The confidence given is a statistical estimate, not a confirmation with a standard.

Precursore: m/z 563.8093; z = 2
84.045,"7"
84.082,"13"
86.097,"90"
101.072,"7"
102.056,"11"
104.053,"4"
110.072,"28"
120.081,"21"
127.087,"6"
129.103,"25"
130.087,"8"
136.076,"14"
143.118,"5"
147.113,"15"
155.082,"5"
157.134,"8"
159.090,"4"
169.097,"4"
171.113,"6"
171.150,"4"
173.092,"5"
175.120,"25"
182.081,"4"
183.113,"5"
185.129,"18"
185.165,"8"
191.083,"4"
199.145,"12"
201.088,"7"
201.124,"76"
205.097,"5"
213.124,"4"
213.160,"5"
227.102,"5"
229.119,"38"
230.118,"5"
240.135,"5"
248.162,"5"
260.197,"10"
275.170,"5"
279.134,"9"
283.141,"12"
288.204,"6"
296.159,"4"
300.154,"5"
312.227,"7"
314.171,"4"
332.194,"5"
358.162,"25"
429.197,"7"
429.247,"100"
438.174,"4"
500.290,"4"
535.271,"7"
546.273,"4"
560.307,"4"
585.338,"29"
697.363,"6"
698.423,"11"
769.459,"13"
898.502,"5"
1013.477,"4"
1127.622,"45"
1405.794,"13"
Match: DLEAIGVPGQK [secure, 99%]
Mass error: +0.9 ppm
Intensity explained: 66%
Cleavages seen: 8 of 10
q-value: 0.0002
Protein: D-alanyl-D-alanine carboxypeptidase DacF (dacF, A0ABY3Z4N3)
Precursor neutral mass: 1125.604 Da
Fragment ions: 84.045 -> imm. E-H2O, 84.082 -> imm. K-NH3, 86.097 -> imm. L/I, 101.072 -> imm. Q, 102.056 -> imm. E, 127.087 -> internal PG-CO, 129.103 -> y1-H2O, 130.087 -> y1-NH3, 143.118 -> internal IG-CO, 147.113 -> y1, 155.082 -> internal PG, 157.134 -> internal AI-CO, 171.113 -> internal IG, 173.092 -> internal EA-CO, 185.129 -> internal AI, 201.088 -> internal EA, 201.124 -> a2, 229.119 -> b2, 275.170 -> y2, 283.141 -> internal PGQ, 296.159 -> internal LEA-H2O, 314.171 -> internal LEA, 332.194 -> y3, 358.162 -> b3, 429.197 -> b4, 429.247 -> y4, 585.338 -> y6, 698.423 -> y7, 769.459 -> y8, 898.502 -> y9

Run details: The specimen is from Streptomyces rimosus subsp. rimosus. The sample: material: cells. Proteolysis was carried out with trypsin. The spectra were recorded on Q Exactive HF. Note that fragments of known charge are reported as if singly charged.